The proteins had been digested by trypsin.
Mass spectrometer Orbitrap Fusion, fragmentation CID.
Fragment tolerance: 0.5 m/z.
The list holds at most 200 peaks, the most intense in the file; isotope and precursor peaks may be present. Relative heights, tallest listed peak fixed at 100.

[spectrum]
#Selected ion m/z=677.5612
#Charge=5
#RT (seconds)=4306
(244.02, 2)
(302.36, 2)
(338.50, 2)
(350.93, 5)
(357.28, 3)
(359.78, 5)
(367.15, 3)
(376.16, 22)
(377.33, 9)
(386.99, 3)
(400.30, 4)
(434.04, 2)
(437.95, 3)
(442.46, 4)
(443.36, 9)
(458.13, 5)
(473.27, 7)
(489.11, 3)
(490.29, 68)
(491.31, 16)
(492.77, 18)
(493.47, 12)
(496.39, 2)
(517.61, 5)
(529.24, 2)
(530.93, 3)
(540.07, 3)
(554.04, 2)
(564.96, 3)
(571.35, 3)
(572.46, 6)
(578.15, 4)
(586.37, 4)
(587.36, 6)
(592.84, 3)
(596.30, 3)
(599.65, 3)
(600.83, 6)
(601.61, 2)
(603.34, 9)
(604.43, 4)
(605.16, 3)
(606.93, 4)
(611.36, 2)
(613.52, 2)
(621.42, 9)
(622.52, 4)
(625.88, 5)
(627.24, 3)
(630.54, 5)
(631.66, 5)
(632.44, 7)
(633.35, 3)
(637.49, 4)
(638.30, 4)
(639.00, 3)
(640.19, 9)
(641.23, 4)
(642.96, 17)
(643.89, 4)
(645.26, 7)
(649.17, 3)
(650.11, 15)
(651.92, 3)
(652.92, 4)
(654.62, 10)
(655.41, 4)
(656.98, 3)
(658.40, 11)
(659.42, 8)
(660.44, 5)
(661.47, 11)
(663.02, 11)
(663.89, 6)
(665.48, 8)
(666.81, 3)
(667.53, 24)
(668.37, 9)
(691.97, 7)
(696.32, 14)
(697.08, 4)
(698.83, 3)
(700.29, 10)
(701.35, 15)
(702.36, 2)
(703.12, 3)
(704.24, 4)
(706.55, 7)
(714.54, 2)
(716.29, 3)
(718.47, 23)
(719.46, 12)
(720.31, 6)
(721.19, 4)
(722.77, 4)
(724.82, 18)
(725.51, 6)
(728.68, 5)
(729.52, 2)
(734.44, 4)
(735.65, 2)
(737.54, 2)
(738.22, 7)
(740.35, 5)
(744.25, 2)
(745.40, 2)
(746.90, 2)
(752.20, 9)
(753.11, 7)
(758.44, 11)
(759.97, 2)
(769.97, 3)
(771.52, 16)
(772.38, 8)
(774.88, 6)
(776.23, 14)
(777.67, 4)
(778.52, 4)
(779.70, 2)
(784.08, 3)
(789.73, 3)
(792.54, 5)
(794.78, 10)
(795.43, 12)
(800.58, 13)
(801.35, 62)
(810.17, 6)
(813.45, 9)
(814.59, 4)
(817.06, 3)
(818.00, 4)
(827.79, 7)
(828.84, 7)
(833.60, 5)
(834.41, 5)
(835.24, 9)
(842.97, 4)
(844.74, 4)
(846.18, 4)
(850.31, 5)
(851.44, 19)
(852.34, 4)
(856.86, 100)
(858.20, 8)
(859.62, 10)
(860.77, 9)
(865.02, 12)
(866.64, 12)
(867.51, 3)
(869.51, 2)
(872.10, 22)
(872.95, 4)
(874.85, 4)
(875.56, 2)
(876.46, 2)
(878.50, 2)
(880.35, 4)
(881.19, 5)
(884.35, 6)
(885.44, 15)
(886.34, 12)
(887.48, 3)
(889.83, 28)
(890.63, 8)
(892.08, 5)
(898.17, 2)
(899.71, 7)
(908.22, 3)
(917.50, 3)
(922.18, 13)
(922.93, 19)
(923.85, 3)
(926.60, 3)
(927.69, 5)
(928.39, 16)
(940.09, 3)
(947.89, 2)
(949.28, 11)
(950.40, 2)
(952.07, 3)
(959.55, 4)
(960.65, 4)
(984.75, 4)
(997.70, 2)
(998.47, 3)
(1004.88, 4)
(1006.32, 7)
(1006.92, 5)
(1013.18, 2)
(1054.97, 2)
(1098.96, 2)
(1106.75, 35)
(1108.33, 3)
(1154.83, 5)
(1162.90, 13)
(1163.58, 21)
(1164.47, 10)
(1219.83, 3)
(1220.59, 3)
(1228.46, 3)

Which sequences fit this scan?
[TMT6plex]-VLESINVQM[Oxidation]DENTLHEILNEVDLNK[TMT6plex] (very strong)

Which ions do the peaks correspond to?
376.16  y1+
490.29  y2+
491.31  y2+ M+1
571.35  b3+
603.34  y3+
604.43  y3+ M+1
658.40  b4+
701.35  y4-NH3+
702.36  y4-NH3+ M+1
718.47  y4+
719.46  y4+ M+1
771.52  b5+
772.38  b5+ M+1
885.44  b6+
1162.90  b18++

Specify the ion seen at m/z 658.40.
m/z 658.40 is labelled b4+, which refers to the first 4 residues (VLES), charge 1+.

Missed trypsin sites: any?
Zero missed sites.

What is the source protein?
Glycerol-3-phosphate dehydrogenase, mitochondrial (GPD2, P43304), residues 651 to 675.